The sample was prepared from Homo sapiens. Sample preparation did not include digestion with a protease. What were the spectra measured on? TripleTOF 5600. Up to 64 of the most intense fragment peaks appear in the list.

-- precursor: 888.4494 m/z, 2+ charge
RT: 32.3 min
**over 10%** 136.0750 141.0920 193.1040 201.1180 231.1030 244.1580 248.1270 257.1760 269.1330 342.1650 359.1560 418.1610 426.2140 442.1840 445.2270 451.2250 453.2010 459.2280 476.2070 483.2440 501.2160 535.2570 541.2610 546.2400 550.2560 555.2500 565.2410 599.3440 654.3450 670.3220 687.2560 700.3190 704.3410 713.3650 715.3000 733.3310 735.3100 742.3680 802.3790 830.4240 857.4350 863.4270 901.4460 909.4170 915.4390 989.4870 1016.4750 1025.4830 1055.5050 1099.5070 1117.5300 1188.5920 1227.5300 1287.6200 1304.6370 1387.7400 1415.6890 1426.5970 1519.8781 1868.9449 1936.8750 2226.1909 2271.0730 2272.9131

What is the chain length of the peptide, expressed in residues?
16 amino acid residues.

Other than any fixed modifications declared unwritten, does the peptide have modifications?
No, none to report.

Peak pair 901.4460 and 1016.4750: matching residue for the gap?
Gap 115.0290: aspartate (D), residue mass 115.0269.

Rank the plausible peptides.
DLRSWTAADTVAQITQ
ID confidence: firm

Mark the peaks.
248.1270 y(2) | 1304.6370 y(12) | 830.4240 b(7) | 901.4460 b(8) | 451.2250 b(8) 2+ | 1016.4750 b(9) | 1117.5300 b(10) | 1287.6200 b(12) | 1415.6890 b(13) | 857.4350 y(8)-H2O | 1099.5070 b(10)-H2O | 550.2560 b(10)-H2O 2+ | 359.1560 internal-TAAD

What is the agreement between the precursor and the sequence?
The deviation from the calculated m/z of 888.4498 is -0.4 ppm.